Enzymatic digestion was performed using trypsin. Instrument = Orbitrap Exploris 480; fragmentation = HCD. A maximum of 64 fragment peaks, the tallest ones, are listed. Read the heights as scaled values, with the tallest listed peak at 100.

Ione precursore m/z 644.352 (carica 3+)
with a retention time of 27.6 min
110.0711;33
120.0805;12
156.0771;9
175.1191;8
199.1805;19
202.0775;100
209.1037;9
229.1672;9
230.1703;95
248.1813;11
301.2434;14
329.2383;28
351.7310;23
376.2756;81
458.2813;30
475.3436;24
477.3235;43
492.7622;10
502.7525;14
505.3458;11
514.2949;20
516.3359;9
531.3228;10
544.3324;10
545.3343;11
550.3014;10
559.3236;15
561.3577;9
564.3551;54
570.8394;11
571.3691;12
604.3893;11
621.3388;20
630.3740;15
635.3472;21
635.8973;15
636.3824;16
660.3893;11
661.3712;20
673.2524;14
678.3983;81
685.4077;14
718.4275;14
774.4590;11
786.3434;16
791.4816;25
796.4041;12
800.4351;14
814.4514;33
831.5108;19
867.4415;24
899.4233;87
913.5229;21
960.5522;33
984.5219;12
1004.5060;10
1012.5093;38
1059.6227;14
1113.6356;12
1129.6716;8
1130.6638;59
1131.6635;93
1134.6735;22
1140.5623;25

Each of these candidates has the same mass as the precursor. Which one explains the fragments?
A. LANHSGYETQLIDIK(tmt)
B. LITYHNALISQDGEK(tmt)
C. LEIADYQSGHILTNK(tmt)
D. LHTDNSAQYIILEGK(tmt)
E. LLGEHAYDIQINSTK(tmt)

LLGEHAYDIQINSTK(tmt), labeled E. The number of matched b and y ions is 2 for A, 1 for B, 1 for C, 1 for D and 10 for E.

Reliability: 99%
Peaks accounted for: {"immonium H": 110.07, "a2": 199.18, "tag ion": 230.17, "y1": 376.28, "y2": 477.32, "b5": 550.30, "y3": 564.36, "b6": 621.34, "y4-H2O": 660.39, "y4-NH3": 661.37, "y4": 678.40, "y5-NH3": 774.46, "y5": 791.48, "b8": 899.42, "b9": 1012.51, "b10": 1140.56}